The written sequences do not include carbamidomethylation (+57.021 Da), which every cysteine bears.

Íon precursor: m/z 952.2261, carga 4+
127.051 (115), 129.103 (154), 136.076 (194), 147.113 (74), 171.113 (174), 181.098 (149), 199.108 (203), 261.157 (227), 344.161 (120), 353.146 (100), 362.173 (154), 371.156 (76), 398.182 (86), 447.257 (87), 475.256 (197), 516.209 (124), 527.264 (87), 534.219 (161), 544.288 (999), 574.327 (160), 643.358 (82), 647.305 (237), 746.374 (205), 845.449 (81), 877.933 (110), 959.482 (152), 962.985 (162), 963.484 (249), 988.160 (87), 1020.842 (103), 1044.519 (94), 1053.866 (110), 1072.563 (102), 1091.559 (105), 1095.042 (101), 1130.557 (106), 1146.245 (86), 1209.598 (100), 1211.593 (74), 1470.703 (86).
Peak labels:
129.103,y_1-H2O
136.076,Imm-Y
147.113,y_1
171.113,int. GI
181.098,int. PT-H2O
199.108,int. PT
261.157,y_2
344.161,int. PTY-H2O
353.146,b_4-H2O
362.173,int. PTY
371.156,b_4
398.182,int. PWN
475.256,int. PTYL
516.209,b_5-H2O
527.264,y_4-NH3
534.219,b_5
544.288,y_4
574.327,int. PTYLV
643.358,y_5
647.305,b_6
746.374,b_7
845.449,b_8
877.933,y_15²⁺
959.482,y_8
962.985,y_17²⁺
963.484,y_17²⁺+i
1044.519,y_18²⁺
1072.563,y_9
1095.042,y_19²⁺
1130.557,y_20²⁺
1470.703,y_12
Proposed peptide: GDPTYLVVENDKTLATYGINAVCTHLGCVVPWNK selected as M+1 (confidence 60%); else GDPTYLVVEN(+0.98)DKTLATYGINAVCTHLGCVVPWNK (confidence 25%)
Precursor neutral mass: 3804.875 Da (M+1 peak)

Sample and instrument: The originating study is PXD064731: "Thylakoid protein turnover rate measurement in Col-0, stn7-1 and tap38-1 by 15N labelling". The sample originates from Arabidopsis thaliana. Recorded for this sample: strain: Col-0; genotype: wild type; treatment: 15N metabolic labelling. Proteolysis: trypsin. Mass spectrometer: Orbitrap Exploris 240. Fragmentation method: HCD.